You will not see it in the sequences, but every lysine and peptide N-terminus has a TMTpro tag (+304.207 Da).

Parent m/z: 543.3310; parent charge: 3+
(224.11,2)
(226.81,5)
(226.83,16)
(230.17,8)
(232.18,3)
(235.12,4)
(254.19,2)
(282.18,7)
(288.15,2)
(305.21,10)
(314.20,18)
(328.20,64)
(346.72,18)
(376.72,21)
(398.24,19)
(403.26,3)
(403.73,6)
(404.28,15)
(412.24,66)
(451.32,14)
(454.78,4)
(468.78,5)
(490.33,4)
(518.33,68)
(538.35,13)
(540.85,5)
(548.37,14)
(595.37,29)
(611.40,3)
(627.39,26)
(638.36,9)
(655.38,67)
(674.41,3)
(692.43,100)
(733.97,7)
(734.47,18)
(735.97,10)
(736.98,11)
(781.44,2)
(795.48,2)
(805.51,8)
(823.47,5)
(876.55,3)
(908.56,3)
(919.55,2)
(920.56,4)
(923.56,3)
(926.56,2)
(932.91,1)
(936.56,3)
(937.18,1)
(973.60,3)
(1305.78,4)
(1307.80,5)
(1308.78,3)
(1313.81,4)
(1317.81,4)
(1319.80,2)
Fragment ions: {"451.32": "y1 +K", "538.35": "y2 +S", "595.37": "y3 +G", "692.43": "y4 +P", "346.72": "y4²⁺", "805.51": "y5 +L", "403.26": "y5²⁺", "876.55": "y6 +A", "973.60": "y7 +P", "404.28": "b1 +V", "518.33": "b2 +N", "655.38": "b3 +H", "328.20": "b3²⁺", "376.72": "b4²⁺ +P", "823.47": "b5 +A", "412.24": "b5²⁺", "936.56": "b6 +L", "468.78": "b6²⁺", "674.41": "y4-H2O", "638.36": "b3-NH3", "403.73": "b5-NH3²⁺", "490.33": "a2", "627.39": "a3", "795.48": "a5", "908.56": "a6", "235.12": "int(HP)", "282.18": "int(PAL)", "305.21": "cleaved tag"}
Shortlist:
1. VNHPALPGSK: almost certain
Modified residues: only the fixed ones
Elemental formula: C61[13C]14H124N16[15N]4O19
Calculated mass: 1626.9703 Da
Precursor mass error: +0.6 ppm
Intensity explained: 76%
Bond coverage: 9 of 9
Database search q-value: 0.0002
Stretches of unproven order: none

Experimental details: Protease for the digest: trypsin. Which instrument? Orbitrap Fusion Lumos.